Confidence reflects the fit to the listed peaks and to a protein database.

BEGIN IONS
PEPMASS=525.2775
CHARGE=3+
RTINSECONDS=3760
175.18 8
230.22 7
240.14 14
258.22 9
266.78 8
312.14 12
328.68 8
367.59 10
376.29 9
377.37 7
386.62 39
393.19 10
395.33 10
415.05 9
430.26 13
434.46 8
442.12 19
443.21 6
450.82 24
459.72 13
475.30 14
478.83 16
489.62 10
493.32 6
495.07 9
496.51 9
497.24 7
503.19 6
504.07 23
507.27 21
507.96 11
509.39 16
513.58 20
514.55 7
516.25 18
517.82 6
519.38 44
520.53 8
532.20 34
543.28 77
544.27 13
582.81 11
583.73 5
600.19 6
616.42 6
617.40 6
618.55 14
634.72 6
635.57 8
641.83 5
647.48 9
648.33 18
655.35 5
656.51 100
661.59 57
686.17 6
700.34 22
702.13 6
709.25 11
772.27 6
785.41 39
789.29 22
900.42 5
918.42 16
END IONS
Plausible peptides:
1. [+229.1629]-AEIIEQEGYHR, 0.99
Molecular formula: C66[13C]4H109N18[15N]O22; Precursor mass error: +0.5 ppm; Backbone bonds with an ion: 9 of 10; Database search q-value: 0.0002; Protein match: F-box domain-containing protein (PAPYR_10428, A0ABQ8U5X7); Residues: 1389-1399; Organism: Paratrimastix pyriformis; Order taken from the database: A1-E2
Peak assignments: {"175.18": "y1", "312.14": "y2", "475.30": "y3", "532.20": "y4", "266.78": "y4^2", "661.59": "y5", "789.29": "y6", "395.33": "y6^2", "918.42": "y7", "459.72": "y7^2", "516.25": "y8^2", "430.26": "b2", "543.28": "b3", "656.51": "b4", "785.41": "b5", "393.19": "b5^2", "700.34": "b10^2", "900.42": "y7-18", "519.38": "parent-18^3", "544.27": "b3 M+1"}

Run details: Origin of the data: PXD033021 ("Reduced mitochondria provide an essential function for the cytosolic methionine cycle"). The sample originates from Paratrimastix pyriformis. Sample details: material: cells; tmt channels: differential centrifugation subcellular fractions (LOPIT). Protein cleavage by trypsin. Acquisition details: instrument Orbitrap Fusion, fragmentation CID. Fragment m/z values are accurate only to about 0.5.